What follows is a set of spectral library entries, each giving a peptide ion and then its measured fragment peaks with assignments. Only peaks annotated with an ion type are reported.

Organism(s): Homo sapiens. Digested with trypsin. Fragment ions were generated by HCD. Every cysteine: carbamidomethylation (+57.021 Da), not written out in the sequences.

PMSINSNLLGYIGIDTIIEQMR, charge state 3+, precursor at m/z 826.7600
ion 136.076: 63 "imm. Y"
ion 143.119: 8 "int LG-CO"
ion 171.113: 7 "int LG"
ion 175.120: 12 "y1"
ion 201.106: 4 "a2"
ion 217.082: 5 "int DT"
ion 286.141: 4 "int GID"
ion 306.158: 9 "y2"
ion 316.131: 4 "b3"
ion 334.176: 6 "int LGY"
ion 387.188: 6 "int GIDT"
ion 391.197: 4 "int GYIG"
ion 411.206: 4 "b4-H2O"
ion 429.214: 15 "b4"
ion 434.219: 19 "y3"
ion 543.261: 7 "b5"
ion 563.262: 39 "y4"
ion 630.288: 4 "b6"
ion 676.347: 85 "y5"
ion 744.335: 11 "b7"
ion 789.431: 28 "y6"
ion 839.407: 5 "b8-H2O"
ion 857.420: 22 "b8"
ion 890.480: 39 "y7"
ion 953.484: 7 "b9-NH3"
ion 970.502: 10 "b9"
ion 987.501: 8 "y8-H2O"
ion 1005.507: 71 "y8"
ion 1009.517: 9 "b10-H2O"
ion 1010.506: 20 "b10-NH3"
ion 1027.528: 35 "b10"
ion 1118.595: 20 "y9"
ion 1157.604: 11 "y10-H2O"
ion 1162.592: 4 "a11"
ion 1172.580: 6 "b11-H2O"
ion 1173.572: 13 "b11-NH3"
ion 1175.613: 100 "y10"
ion 1190.589: 22 "b11"
ion 1288.690: 15 "y11"
ion 1303.675: 7 "b12"
ion 1343.673: 5 "b13-NH3"
ion 1360.705: 11 "b13"
ion 1508.783: 11 "y13"
Est. probability: 90%

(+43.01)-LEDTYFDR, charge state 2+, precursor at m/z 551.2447
ion 217.081: 4 "int DT"
ion 245.076: 4 "int ED"
ion 273.117: 2 "y2-NH3"
ion 286.139: 5 "b2"
ion 290.145: 11 "y2"
ion 328.112: 7 "int EDT-H2O"
ion 346.124: 2 "int EDT"
ion 420.185: 7 "y3-NH3"
ion 437.213: 30 "y3"
ion 484.203: 2 "b4-H2O"
ion 583.251: 2 "y4-NH3"
ion 600.276: 36 "y4"
ion 683.309: 2 "y5-H2O"
ion 701.322: 55 "y5"
ion 798.336: 15 "y6-H2O"
ion 816.349: 100 "y6"
ion 927.372: 20 "b7"
ion 945.392: 80 "y7"
Est. probability: 99%

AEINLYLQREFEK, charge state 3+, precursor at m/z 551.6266
ion 102.055: 43 "imm. E"
ion 120.080: 6 "imm. F"
ion 129.102: 13 "y1-H2O"
ion 130.086: 12 "y1-NH3"
ion 136.076: 15 "imm. Y"
ion 147.113: 21 "y1"
ion 173.092: 100 "a2"
ion 200.139: 39 "int IN-CO"
ion 201.087: 83 "b2"
ion 228.135: 57 "int IN"
ion 249.158: 7 "int LY-CO"
ion 258.145: 10 "y2-H2O"
ion 276.154: 12 "y2"
ion 277.154: 8 "int LY"
ion 314.170: 4 "b3"
ion 339.166: 11 "int EIN-H2O"
ion 341.219: 14 "int INL"
ion 357.177: 6 "int EIN"
ion 391.198: 8 "int NLY"
ion 475.258: 12 "y7(2+)"
ion 556.790: 39 "y8(2+)"
ion 613.333: 40 "y9(2+)"
ion 661.840: 14 "y10-NH3(2+)"
ion 670.353: 81 "y10(2+)"
ion 708.371: 4 "y5"
ion 718.382: 8 "y11-NH3(2+)"
ion 726.896: 60 "y11(2+)"
ion 791.419: 10 "y12(2+)"
ion 791.919: 12 "y12(2+)+i"
ion 819.407: 6 "y6-NH3"
ion 836.428: 22 "y6"
ion 949.512: 39 "y7"
ion 1094.554: 5 "y8-H2O"
ion 1112.572: 34 "y8"
ion 1225.657: 8 "y9"
ion 1226.654: 9 "y9+i"
ion 1339.698: 7 "y10"
ion 1340.706: 8 "y10+i"
Est. probability: 99%